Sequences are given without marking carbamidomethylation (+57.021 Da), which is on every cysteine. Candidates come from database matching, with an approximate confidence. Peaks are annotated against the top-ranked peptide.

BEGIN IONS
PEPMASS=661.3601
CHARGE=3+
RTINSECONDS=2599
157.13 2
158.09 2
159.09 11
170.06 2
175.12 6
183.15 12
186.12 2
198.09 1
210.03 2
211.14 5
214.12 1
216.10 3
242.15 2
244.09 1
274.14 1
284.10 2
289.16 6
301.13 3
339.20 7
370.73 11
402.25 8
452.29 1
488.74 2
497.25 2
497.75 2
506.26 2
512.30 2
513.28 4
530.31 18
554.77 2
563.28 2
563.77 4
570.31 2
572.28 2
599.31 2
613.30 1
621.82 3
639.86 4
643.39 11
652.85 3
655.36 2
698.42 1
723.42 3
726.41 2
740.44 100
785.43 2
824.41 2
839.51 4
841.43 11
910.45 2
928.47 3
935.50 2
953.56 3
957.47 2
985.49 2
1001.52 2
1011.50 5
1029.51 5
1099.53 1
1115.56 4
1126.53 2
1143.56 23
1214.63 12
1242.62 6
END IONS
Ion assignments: y1+ +R at 175.12, y3+ +GG at 289.16, y4+ +L at 402.25, y5+ +Q at 530.31, y6+ +I at 643.39, y7+ +P at 740.44, y7++ at 370.73, y8+ +V at 839.51, y9+ +N at 953.56, b2+ +WN at 301.13, b4+ +LR at 570.31, b6+ +GV at 726.41, b7+ +D at 841.43, b8+ +S at 928.47, b9+ +T at 1029.51, b10+ +N at 1143.56, b10++ at 572.28, b11+ +V at 1242.62, b11++ at 621.82, y1-NH3+ at 158.09, y5-NH3+ at 513.28, y7-NH3+ at 723.42, b2-NH3+ at 284.10, b7-NH3+ at 824.41, b8-H2O+ at 910.45, b9-H2O+ at 1011.50, b9-H2O++ at 506.26, b10-NH3+ at 1126.53, b10-H2O++ at 563.28, b10-NH3++ at 563.77, b11-NH3++ at 613.30, a9+ at 1001.52, a10+ at 1115.56, a11+ at 1214.63, prec-H2O+++ at 655.36, int. PI-CO at 183.15, int. NV-CO at 186.12, int. TN-H2O at 198.09, int. PI at 211.14, int. NV at 214.12, int. TN at 216.10, int. IQ at 242.15, int. PIQ at 339.20, int. PIQL at 452.29, immonium W at 159.09
Assignment: WNLRGVDSTNVPIQLGGR 99%
Mods: none
Elemental formula: C86H140N28O26
Calculated monoisotopic mass: 1981.0494 Da
Mass error: +4.6 ppm
Share of listed intensity explained: 89%
Bond coverage: 13 of 17
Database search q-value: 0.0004
Taxon: Candidatus Nitrospira

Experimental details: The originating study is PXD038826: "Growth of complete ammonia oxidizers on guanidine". organism=Candidatus Nitrospira inopinata. The enzyme used for digestion was trypsin. Data were collected with HCD fragmentation on Q Exactive HF.